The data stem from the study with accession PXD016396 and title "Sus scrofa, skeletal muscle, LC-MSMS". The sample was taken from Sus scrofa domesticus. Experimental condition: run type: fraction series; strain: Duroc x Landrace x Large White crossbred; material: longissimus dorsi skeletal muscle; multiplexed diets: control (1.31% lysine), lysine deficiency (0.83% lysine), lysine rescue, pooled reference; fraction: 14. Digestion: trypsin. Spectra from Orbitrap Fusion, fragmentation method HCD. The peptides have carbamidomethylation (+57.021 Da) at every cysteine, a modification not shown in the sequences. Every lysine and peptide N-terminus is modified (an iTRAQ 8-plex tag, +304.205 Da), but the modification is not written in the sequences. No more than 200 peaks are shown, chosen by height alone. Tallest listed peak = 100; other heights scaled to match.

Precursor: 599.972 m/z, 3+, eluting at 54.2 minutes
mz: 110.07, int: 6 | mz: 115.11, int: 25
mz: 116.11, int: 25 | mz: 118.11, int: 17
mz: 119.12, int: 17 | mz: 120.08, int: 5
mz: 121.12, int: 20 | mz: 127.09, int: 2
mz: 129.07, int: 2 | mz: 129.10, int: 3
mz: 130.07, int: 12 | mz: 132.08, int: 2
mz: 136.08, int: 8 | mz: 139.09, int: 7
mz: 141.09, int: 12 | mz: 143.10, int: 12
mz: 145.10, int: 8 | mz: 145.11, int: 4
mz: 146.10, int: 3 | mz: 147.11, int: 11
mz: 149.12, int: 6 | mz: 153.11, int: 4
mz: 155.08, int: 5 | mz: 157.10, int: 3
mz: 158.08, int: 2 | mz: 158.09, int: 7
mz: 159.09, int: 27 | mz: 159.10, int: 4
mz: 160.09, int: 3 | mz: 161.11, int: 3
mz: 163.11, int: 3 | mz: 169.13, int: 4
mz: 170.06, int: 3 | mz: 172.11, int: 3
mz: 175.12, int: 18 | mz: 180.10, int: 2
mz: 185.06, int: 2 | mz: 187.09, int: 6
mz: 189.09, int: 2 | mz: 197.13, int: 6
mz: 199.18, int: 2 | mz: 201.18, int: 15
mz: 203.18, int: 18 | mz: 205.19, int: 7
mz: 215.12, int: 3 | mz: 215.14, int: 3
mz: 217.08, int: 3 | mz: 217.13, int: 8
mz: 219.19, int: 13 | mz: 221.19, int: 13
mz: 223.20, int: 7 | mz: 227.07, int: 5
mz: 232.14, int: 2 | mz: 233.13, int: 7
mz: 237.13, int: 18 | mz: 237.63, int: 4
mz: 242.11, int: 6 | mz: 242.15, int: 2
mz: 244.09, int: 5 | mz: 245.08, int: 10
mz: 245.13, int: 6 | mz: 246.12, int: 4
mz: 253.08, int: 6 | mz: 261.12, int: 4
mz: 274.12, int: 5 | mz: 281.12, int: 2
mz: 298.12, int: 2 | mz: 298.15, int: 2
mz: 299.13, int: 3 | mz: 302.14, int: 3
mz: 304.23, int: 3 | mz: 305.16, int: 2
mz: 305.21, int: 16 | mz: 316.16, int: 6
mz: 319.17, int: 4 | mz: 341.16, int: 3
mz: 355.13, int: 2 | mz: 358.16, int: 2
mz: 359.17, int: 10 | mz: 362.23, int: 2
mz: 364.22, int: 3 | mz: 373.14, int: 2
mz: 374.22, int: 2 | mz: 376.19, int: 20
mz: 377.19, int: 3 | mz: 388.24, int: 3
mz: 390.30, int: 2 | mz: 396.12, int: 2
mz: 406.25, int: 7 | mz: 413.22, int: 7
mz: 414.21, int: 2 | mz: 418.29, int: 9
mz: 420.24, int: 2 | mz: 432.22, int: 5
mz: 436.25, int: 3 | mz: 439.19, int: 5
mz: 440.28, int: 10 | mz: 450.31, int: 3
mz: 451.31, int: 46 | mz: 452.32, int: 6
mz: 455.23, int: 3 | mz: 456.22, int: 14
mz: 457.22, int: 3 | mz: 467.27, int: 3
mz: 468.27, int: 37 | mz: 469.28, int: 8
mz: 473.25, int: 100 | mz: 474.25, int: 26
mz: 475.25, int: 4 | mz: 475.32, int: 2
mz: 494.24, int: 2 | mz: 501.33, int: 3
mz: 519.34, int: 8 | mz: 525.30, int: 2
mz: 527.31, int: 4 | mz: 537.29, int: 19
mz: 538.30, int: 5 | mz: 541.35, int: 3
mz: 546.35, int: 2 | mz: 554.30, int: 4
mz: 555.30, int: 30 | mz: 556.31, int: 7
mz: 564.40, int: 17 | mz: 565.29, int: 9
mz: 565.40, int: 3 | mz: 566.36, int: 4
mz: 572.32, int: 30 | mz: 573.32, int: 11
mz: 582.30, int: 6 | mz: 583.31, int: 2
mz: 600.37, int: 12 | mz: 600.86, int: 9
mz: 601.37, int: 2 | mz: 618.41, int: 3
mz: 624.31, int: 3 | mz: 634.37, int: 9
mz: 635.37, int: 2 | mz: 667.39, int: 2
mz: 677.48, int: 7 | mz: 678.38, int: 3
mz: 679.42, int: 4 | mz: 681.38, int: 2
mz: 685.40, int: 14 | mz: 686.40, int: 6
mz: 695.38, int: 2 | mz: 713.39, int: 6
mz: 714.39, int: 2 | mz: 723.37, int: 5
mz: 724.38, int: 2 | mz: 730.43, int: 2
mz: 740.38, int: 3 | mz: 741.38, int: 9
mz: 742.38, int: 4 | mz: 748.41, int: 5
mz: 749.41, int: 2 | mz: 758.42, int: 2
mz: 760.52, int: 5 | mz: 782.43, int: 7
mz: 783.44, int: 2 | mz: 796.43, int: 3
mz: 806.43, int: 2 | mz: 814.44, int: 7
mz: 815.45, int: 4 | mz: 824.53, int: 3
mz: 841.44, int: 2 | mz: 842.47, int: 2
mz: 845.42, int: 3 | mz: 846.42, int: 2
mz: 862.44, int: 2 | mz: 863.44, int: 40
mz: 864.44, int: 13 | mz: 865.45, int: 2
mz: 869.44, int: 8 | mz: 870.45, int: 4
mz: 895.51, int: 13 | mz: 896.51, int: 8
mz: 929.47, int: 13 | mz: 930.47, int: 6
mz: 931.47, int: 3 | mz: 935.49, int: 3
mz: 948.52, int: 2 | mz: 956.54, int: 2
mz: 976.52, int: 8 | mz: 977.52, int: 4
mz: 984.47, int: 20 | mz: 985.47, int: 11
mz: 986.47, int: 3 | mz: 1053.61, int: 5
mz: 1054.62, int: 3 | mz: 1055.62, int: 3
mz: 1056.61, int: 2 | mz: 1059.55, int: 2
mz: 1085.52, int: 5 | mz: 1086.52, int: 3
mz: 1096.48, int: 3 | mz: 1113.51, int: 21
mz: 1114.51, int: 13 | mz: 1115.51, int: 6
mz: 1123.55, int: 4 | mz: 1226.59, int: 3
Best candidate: YSWQDEIVPGSGR
P(correct): 0.99
Modifications: only the fixed ones | Theoretical neutral mass: 1796.9000 Da | Explained intensity: 54% | Bond coverage: 12 of 12 | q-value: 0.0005
Assignments:
- y1 +R, 175.12
- y2 +G, 232.14
- y3 +S, 319.17
- y4 +G, 376.19
- y5 +P, 473.25
- y5(2+), 237.13
- y6 +V, 572.32
- y7 +I, 685.40
- y8 +E, 814.44
- y9 +D, 929.47
- b1 +Y, 468.27
- b2 +S, 555.30
- b3 +W, 741.38
- b4 +Q, 869.44
- b5 +D, 984.47
- b6 +E, 1113.51
- b7 +I, 1226.59
- y1-17, 158.09
- y3-17, 302.14
- y4-17, 359.17
- y5-18, 455.23
- y5-17, 456.22
- y6-18, 554.30
- y7-18, 667.39
- y8-18, 796.43
- b2-18, 537.29
- b3-18, 723.37
- b6-17, 1096.48
- a1, 440.28
- a2, 527.31
- a3, 713.39
- a6, 1085.52
- int. PG-28, 127.09
- int. PG, 155.08
- int. VP-28, 169.13
- int. VP, 197.13
- int. DE-28, 217.08
- int. DE-18, 227.07
- int. PGS, 242.11
- int. QD, 244.09
- int. DE, 245.08
- int. SW-28, 246.12
- int. SW, 274.12
- int. PGSG, 299.13
- int. QDE-18, 355.13
- int. DEI, 358.16
- int. QDE, 373.14
- immonium Y, 136.08
- immonium W, 159.09
- tag reporter, 115.11
- tag reporter, 116.11
- tag reporter, 118.11
- tag reporter, 119.12
- tag reporter, 121.12
- immonium W M+1, 160.09
- y5(2+) M+1, 237.63
- y5-17 M+1, 457.22
- b1 M+1, 469.28
- y5 M+1, 474.25
- y5 M+2, 475.25
- b2-18 M+1, 538.30
- b2 M+1, 556.31
- y6 M+1, 573.32
- y7 M+1, 686.40
- a3 M+1, 714.39
- b3-18 M+1, 724.38
- b3 M+1, 742.38
- y8 M+1, 815.45
- b4 M+1, 870.45
- y9 M+1, 930.47
- y9 M+2, 931.47
- b5 M+1, 985.47
- b5 M+2, 986.47
- a6 M+1, 1086.52
- b6 M+1, 1114.51
- b6 M+2, 1115.51